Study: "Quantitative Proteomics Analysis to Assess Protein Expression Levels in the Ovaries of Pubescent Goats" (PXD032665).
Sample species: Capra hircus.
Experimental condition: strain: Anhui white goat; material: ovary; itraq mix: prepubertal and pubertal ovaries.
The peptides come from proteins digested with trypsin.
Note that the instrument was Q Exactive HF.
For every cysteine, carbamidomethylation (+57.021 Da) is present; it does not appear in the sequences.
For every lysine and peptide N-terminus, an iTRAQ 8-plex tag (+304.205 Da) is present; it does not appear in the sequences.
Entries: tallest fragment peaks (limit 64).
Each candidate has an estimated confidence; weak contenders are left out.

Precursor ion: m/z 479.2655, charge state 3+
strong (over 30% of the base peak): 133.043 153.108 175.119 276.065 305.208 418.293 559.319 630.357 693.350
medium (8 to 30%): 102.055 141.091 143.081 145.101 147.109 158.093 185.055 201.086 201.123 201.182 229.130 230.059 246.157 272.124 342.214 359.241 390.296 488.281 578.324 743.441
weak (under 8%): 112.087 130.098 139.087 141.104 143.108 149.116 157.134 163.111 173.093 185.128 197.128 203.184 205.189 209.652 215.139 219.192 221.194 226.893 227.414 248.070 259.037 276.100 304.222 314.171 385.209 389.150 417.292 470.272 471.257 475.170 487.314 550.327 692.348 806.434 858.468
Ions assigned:
175.12 → y1 +R
246.16 → y2 +A
359.24 → y3 +L
488.28 → y4 +E
559.32 → y5 +A
630.36 → y6 +A
743.44 → y7 +I
858.47 → y8 +D
418.29 → b1 +I
578.32 → b2 +C
693.35 → b3 +D
806.43 → b4 +I
158.09 → y1-17
229.13 → y2-17
342.21 → y3-17
470.27 → y4-18
471.26 → y4-17
390.30 → a1
550.33 → a2
143.08 → internal-AA
157.13 → internal-IA-28
173.09 → internal-AE-28
185.13 → internal-IA
201.09 → internal-AE
248.07 → internal-CD-28
272.12 → internal-AAE
276.07 → internal-CD
314.17 → internal-AEL
385.21 → internal-IAAE
389.15 → internal-CDI
102.06 → E immonium
112.09 → R-17 immonium
133.04 → C(cam) immonium
Possible sequences: {"ICDIAAELAR": "99%"}
Mods: only the fixed ones | Calculated mass: 1434.7808 Da | Matched intensity: 73% | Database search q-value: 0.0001 | Observed mass: 1434.775 Da